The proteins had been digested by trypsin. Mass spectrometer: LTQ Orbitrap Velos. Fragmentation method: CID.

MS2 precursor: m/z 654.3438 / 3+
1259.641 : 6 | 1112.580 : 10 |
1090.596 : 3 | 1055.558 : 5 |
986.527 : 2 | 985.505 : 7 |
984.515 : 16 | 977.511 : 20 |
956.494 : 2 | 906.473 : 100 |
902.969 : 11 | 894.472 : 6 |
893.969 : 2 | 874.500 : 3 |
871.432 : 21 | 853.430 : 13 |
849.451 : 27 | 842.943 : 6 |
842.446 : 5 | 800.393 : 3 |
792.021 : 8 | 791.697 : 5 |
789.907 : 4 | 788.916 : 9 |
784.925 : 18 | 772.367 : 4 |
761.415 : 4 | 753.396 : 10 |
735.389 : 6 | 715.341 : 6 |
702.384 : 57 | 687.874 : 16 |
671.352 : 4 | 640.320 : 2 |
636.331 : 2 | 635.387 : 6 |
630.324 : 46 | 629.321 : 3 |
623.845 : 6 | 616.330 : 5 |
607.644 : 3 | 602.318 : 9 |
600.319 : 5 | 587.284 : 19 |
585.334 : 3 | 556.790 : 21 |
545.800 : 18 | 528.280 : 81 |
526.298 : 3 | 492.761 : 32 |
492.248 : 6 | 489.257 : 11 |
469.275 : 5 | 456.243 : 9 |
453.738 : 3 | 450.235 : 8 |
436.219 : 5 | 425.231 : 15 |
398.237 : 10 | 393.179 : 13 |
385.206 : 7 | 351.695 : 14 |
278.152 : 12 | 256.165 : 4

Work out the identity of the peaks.
278.152: y2 +MK, 393.179: y3 +D, 492.248: y4 +V, 702.384: y6 +PI, 351.695: y6²⁺, 849.451: y7 +F, 425.231: y7²⁺, 906.473: y8 +G, 453.738: y8²⁺, 977.511: y9 +A, 489.257: y9²⁺, 1090.596: y10 +L, 545.800: y10²⁺, 623.845: y12²⁺ +GV, 687.874: y14²⁺ +AG, 753.396: y15²⁺ +M, 788.916: y16²⁺ +A, 853.430: y17²⁺ +E, 902.969: y18²⁺ +V, 602.318: y18³⁺, 256.165: b3 +GVV, 385.206: b4 +E, 456.243: b5 +A, 587.284: b6 +M, 715.341: b8 +AG, 772.367: b9 +G, 871.432: b10 +V, 984.515: b11 +L, 1055.558: b12 +A, 1112.580: b13 +G, 1259.641: b14 +F, 893.969: y18-H2O²⁺

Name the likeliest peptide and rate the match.
GVVEAMAGGVLAGFPIVDMK
Chance of being right: 99%